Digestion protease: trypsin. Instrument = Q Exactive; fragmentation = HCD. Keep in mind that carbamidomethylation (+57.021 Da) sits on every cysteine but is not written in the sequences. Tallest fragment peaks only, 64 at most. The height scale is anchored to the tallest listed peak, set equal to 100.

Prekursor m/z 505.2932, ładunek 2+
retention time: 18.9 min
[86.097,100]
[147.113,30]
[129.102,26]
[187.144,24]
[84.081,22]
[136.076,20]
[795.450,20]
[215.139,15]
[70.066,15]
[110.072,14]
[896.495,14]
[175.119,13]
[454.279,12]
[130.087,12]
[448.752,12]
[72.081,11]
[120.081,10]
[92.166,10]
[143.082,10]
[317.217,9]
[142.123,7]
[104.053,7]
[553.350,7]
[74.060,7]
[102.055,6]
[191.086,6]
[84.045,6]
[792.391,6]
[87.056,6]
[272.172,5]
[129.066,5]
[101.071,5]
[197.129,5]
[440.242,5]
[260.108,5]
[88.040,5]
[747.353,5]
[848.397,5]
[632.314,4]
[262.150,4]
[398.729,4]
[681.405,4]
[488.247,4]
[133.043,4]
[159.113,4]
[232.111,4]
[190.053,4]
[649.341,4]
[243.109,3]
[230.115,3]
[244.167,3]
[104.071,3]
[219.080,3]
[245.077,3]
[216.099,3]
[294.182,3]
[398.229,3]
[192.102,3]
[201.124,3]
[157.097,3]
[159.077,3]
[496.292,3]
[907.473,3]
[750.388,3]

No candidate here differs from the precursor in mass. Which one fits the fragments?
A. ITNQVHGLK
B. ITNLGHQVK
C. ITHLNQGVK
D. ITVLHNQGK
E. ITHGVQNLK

A, i.e. ITNQVHGLK. b and y ions matched in the spectrum: 11 for A, 7 for B, 6 for C, 6 for D and 7 for E.

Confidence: 99%
Identified fragments:
72.081  immonium V
74.060  immonium T
84.045  immonium Q-NH3
84.081  immonium K-NH3
86.097  immonium L/I
87.056  immonium N
101.071  immonium Q
110.072  immonium H
129.102  y1-H2O
130.087  y1-NH3
147.113  y1
187.144  a2
197.129  b2-H2O
215.139  b2
216.099  TN internal
243.109  NQ internal
317.217  y3
398.229  y7++
440.242  y8-NH3++
448.752  y8++
454.279  y4
496.292  precursor-H2O++
553.350  y5
681.405  y6
750.388  b7
795.450  y7
896.495  y8